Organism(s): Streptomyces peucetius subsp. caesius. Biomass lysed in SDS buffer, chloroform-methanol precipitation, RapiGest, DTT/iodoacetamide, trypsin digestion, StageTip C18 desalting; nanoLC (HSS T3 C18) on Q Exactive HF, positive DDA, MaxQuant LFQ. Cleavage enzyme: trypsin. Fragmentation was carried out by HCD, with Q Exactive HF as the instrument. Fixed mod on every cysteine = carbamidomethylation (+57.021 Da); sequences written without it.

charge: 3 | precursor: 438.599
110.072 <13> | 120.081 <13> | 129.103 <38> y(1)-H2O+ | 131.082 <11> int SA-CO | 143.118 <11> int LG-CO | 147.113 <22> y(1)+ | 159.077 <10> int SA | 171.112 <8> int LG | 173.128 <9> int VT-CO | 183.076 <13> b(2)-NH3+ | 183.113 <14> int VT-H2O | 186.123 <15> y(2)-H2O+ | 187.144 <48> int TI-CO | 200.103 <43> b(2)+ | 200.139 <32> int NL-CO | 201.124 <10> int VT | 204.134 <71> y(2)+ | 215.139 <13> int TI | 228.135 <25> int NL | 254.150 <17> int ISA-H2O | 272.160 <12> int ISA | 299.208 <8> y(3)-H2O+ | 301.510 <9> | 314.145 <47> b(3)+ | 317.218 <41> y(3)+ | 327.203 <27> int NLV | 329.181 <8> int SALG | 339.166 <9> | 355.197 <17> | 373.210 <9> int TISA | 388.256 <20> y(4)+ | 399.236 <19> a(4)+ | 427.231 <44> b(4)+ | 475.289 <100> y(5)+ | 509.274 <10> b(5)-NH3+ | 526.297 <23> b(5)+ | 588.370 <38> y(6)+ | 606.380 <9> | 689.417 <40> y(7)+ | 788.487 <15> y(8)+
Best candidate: AQNLVVTISALGK - 99%
Modified residues: none
Monoisotopic mass: 1312.7715 Da
Explained intensity: 93%
Bonds covered: 11 of 12
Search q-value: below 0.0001
Taxon: Streptomyces peucetius
Order not shown by the fragments: A1-Q2